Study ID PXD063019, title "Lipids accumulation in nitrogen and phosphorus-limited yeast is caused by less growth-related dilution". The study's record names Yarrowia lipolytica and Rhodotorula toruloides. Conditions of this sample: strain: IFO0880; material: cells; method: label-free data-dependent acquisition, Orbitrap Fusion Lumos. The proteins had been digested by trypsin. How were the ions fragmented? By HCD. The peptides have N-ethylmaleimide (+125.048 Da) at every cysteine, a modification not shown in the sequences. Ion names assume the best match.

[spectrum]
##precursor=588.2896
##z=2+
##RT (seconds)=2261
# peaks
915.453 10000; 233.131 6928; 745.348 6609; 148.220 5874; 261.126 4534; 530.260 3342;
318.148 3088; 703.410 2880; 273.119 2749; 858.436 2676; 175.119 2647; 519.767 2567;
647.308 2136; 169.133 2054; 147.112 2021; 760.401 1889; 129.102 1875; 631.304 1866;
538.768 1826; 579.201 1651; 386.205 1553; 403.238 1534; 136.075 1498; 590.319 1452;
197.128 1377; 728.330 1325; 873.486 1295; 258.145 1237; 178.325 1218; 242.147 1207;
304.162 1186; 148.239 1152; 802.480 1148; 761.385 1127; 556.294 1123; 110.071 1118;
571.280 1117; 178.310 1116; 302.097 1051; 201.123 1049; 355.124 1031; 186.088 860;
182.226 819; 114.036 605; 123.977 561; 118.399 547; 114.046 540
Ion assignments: 175.119 [y1], 304.162 [y2], 530.260 [y4], 631.304 [y5], 745.348 [y6], 858.436 [y7], 915.453 [y8], 261.126 [b2], 318.148 [b3], 728.330 [y6-NH3], 197.128 [b2-CH4SO], 233.131 [a2], 556.294 [precursor-CH4SO++], 386.205 [GINT internal]
Candidate peptides:
1. M[+15.9949]LGINTPEER, probability 0.99
Monoisotopic mass: 1174.5652 Da
Precursor error: -0.5 ppm
Matched intensity: 49%